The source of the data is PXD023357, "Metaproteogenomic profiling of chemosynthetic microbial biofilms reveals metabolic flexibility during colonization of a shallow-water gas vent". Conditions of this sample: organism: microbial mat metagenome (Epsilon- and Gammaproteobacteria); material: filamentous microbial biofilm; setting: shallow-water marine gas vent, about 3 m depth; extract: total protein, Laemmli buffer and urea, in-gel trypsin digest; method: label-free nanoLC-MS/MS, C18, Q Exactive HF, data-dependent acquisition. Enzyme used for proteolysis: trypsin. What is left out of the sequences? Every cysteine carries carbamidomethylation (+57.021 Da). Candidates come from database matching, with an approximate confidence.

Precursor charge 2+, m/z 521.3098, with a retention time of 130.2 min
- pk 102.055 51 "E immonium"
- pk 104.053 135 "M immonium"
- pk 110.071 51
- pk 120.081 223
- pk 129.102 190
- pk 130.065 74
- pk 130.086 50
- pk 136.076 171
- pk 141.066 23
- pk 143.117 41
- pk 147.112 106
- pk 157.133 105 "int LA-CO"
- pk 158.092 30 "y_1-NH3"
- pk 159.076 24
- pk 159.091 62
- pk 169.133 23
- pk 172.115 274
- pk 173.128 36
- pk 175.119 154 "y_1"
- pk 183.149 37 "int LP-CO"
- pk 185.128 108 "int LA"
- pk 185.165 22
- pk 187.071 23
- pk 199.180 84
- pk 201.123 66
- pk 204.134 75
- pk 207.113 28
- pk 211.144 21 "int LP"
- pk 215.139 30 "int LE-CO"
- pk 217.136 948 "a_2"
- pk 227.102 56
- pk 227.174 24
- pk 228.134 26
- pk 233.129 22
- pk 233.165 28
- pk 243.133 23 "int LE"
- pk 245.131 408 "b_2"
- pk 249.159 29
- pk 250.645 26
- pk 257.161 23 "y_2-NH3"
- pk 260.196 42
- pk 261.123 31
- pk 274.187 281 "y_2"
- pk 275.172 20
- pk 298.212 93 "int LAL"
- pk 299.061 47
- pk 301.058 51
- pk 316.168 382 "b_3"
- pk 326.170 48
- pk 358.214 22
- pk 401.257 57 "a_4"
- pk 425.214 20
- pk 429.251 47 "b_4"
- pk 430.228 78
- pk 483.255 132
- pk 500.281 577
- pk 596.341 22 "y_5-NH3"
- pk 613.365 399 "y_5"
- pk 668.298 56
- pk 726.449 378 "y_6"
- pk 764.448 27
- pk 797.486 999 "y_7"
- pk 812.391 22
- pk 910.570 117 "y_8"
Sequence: MLALPLEVR [55%] or MLALLPEVR [45%]
These differ by one swap of neighbours.